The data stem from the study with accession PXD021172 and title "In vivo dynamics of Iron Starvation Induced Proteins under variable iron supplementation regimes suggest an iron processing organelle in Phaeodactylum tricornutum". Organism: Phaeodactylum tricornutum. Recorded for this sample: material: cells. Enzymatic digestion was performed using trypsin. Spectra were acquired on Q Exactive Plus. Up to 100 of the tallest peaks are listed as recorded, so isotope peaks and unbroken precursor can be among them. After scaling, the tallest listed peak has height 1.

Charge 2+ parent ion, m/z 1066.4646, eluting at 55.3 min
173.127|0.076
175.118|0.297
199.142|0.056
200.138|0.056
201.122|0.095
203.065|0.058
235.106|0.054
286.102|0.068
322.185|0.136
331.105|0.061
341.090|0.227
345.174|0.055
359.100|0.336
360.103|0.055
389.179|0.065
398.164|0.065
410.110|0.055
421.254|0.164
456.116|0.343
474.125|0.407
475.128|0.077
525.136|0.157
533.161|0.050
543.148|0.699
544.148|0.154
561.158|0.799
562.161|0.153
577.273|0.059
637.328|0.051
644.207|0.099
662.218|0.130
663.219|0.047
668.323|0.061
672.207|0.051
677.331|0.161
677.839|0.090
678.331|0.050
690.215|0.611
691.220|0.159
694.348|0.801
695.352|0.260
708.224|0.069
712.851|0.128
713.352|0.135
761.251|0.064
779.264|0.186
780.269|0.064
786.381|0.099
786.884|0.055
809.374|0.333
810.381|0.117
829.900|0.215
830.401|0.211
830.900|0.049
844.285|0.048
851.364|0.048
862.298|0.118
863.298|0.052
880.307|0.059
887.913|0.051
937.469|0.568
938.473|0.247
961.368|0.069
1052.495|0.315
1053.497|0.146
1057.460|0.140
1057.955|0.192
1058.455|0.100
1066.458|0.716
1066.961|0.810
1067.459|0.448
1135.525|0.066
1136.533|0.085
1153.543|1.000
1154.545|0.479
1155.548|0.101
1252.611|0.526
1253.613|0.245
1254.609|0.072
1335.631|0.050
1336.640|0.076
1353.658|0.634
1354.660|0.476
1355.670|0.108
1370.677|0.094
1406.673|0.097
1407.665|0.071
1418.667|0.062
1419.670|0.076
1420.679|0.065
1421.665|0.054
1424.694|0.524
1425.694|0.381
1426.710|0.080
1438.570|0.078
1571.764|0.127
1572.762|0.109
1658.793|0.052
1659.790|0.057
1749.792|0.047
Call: C[Pyro-carbamidomethyl]GGTDSFATVTDKDGSEVFR
Match confidence: 70%
Other possibilities: another sequence or form, probability 30%
Fragment matches:
* 1153.543 = y10
* 1066.961 = parent^2 isotope
* 694.348 = y6
* 561.158 = b6
* 1066.458 = parent^2
* 543.148 = b6-H2O
* 1353.658 = y12
* 690.215 = b7-H2O
* 937.469 = y8
* 1252.611 = y11
* 1424.694 = y13
* 1154.545 = y10 isotope
* 1354.660 = y12 isotope
* 1067.459 = parent^2 2nd isotope
* 474.125 = b5
* 1425.694 = y13 isotope
* 456.116 = b5-H2O
* 359.100 = b4
* 809.374 = y7
* 1052.495 = y9
* 175.118 = y1
* 695.352 = y6 isotope
* 938.473 = y8 isotope
* 1253.613 = y11 isotope
* 341.090 = b4-H2O
* 829.900 = y15^2
* 830.401 = y15^2 isotope
* 1057.955 = parent-H2O^2 isotope
* 779.264 = b8
* 421.254 = y3
* 677.331 = y12^2
* 691.220 = b7-H2O isotope
* 544.148 = b6-H2O isotope
* 562.161 = b6 isotope
* 1053.497 = y9 isotope
* 1057.460 = parent-H2O^2
* 322.185 = y2
* 713.352 = y13^2 isotope
* 712.851 = y13^2
* 1571.764 = y14
* 862.298 = b9-H2O
* 810.381 = y7 isotope
* 1572.762 = y14 isotope
* 1355.670 = y12 2nd isotope
* 1155.548 = y10 2nd isotope
* 1058.455 = parent-H2O^2 2nd isotope
* 786.381 = y14^2
* 1406.673 = y13-H2O
* 201.122 = int(TV)
* 677.839 = y12^2 isotope
* 1136.533 = y10-H2O isotope
* 1426.710 = y13 2nd isotope
* 1438.570 = b14
* 475.128 = b5 isotope
* 173.127 = int(TV-CO)
* 1336.640 = y12-NH3
* 1254.609 = y11 2nd isotope
* 1407.665 = y13-H2O isotope
* 961.368 = b10-H2O
* 708.224 = b7
* 1135.525 = y10-H2O
* 780.269 = b8 isotope
* 761.251 = b8-H2O
* 331.105 = a4
* 668.323 = y12-H2O^2
* 880.307 = b9
* 577.273 = y10^2
* 203.065 = int(DS)
* 1659.790 = y15 isotope
* 345.174 = int(TDK)
* 360.103 = b4 isotope
* 786.884 = y14^2 isotope
* 235.106 = int(SF)
* 1658.793 = y15
* 863.298 = b9-H2O isotope
* 637.328 = y5
* 533.161 = a6
* 830.900 = y15^2 2nd isotope